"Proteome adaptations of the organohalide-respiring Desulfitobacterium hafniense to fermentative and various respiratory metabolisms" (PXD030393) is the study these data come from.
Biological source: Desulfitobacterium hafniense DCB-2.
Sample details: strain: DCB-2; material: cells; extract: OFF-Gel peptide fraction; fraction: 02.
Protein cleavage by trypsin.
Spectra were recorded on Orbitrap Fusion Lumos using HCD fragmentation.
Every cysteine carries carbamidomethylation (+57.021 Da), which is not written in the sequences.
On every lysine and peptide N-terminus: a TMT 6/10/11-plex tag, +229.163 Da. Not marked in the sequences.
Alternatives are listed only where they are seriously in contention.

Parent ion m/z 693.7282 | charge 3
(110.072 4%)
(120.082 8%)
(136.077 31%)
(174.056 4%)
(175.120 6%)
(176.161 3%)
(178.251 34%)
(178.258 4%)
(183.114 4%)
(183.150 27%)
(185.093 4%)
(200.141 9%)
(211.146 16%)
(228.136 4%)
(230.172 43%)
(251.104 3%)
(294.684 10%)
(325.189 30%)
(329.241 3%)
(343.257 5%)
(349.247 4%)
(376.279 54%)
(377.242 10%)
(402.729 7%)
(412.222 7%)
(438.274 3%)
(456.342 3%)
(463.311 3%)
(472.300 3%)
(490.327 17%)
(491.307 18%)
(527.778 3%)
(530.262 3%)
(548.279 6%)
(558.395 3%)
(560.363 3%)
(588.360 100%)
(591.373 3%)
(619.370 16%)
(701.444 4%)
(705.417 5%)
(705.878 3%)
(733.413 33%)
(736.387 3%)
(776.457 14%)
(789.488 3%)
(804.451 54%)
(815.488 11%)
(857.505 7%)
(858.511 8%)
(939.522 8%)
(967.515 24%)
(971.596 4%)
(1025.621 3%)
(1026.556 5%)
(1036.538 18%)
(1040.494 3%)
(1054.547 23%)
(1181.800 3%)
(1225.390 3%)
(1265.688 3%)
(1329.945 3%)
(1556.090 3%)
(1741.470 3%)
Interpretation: FIENAYSPINIPDK - 99%
PTMs: only the fixed ones | Formula: C91[13C]8H153N19[15N]2O27 | Intensity explained: 80% | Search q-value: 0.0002 | Organism: Desulfitobacterium hafniense | Measured neutral mass: 2078.163 Da | Residues the ladder does not order: P8-I9
Fragment assignments: 120.082 (imm(F)), 136.077 (imm(Y)), 183.150 (int(PI-CO)), 185.093 (int(SP)), 200.141 (int(IN-CO)), 211.146 (int(PI)), 228.136 (int(IN)), 230.172 (tag ion), 251.104 (int(YS)), 294.684 (y3 2+), 325.189 (int(PIN)), 349.247 (a1), 376.279 (y1), 377.242 (b1), 412.222 (int(SPIN)), 438.274 (int(PINI)), 490.327 (b2), 491.307 (y2), 588.360 (y3), 591.373 (a3), 619.370 (b3), 701.444 (y4), 705.417 (a4), 733.413 (b4), 776.457 (a5), 804.451 (b5), 815.488 (y5), 939.522 (a6), 967.515 (b6), 1025.621 (y7), 1026.556 (a7), 1036.538 (b7-H2O), 1054.547 (b7)